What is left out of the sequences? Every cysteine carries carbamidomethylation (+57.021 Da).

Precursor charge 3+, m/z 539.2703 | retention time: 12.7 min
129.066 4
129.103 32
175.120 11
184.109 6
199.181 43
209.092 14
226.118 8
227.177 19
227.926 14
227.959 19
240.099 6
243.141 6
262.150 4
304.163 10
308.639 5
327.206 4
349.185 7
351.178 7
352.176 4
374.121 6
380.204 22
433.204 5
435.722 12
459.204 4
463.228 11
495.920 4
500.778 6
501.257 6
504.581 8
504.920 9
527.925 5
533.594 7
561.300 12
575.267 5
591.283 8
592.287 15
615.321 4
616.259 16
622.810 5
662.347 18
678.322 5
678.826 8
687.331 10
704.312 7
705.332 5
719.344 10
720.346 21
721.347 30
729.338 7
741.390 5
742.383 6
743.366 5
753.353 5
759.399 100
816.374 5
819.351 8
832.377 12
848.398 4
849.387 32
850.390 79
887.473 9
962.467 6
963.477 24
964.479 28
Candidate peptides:
1) NKEEDLQPTKEER	99%
Calculated mass: 1614.7849 Da
Error: +2.6 ppm
Precursor neutral mass: 1614.789 Da
Fragment matches: 759.40 y6; 721.35 b12++; 380.20 y6++; 662.35 y5; 616.26 b5; 435.72 y7-NH3++; 561.30 y4; 175.12 y1; 687.33 y11++; 304.16 y2; 226.12 b2-NH3; 678.83 y11-NH3++; 533.59 precursor-NH3+++; 729.34 b6; 243.14 b2; 374.12 internal EED; 501.26 y12+++; 742.38 y6-NH3; 500.78 y8++; 622.81 y10++; 741.39 y6-H2O; 678.32 y11-H2O++; 433.20 y3

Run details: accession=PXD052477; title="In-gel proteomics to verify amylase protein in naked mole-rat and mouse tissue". Organisms in this study: Mus musculus and Heterocephalus glaber. Tissue homogenized in RIPA, SDS-PAGE, gel bands (22-65 kDa) excised, reduced, alkylated, trypsin digested, StageTip cleanup; nanoLC C18 on Orbitrap Exploris 480 with FAIMS (-40/-60 V), DDA top 12. Sample details: extract: in-gel tryptic digest. The peptides come from proteins digested with trypsin. Instrument and fragmentation method: Orbitrap Exploris 480, HCD.